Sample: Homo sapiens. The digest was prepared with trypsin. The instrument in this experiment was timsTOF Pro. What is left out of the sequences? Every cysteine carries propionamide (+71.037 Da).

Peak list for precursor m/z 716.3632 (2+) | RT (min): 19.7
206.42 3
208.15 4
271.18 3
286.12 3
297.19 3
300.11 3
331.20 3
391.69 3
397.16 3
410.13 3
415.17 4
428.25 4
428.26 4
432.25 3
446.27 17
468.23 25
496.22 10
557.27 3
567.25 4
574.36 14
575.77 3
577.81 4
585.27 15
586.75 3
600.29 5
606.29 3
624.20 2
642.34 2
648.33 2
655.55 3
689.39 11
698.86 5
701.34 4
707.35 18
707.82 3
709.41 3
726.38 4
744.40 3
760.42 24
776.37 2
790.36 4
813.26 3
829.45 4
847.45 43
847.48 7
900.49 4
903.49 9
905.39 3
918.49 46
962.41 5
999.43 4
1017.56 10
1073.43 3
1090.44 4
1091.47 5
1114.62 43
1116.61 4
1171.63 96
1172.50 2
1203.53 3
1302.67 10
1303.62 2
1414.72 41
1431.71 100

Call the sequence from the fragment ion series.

The neutral mass is 1430.712 Da for the 2+ precursor at m/z 716.3632.

y ladder from the C-terminus, baseline water + proton = 19.018:
y? 446.27: +427.25 = a gap, left open
y? 574.36: +128.09 = K
y? 689.39: +115.03 = D
y? 760.42: +71.03 = A
y? 847.45: +87.03 = S
y? 918.49: +71.04 = A
y? 1017.56: +99.07 = V
y? 1114.62: +97.06 = P
y? 1171.63: +57.01 = G
y? 1302.67: +131.04 = M
MH+ - last y ion: 129.05 = E

The b series is read from the N-terminus and starts from a proton (1.007):
b? 415.17: +414.16 = a gap, left open
b? 585.27: +170.10 = a gap (could be A + V, or G + L/I, in either order)

Combined: EMGPVASADK<gap 427.25>. These steps give only the mass of each gap.

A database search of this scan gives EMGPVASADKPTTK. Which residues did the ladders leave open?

427.25 Da is PTTK, whose residues add up to 427.243.
The whole peptide comes to 1430.708 Da, against 1430.712 measured.

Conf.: secure
Identified fragments:
mz,ion
286.12,int(MGP)
331.20,y3-18
415.17,b4
428.25,y4-18
446.27,y4
496.22,b5-18
557.27,a6
567.25,b6-18
574.36,y5
577.81,y12-17^2+
585.27,b6
689.39,y6
707.35,precursor-18^2+
760.42,y7
829.45,y8-18
847.45,y8
900.49,y9-18
918.49,y9
1017.56,y10
1114.62,y11
1171.63,y12
1302.67,y13
1431.71,precursor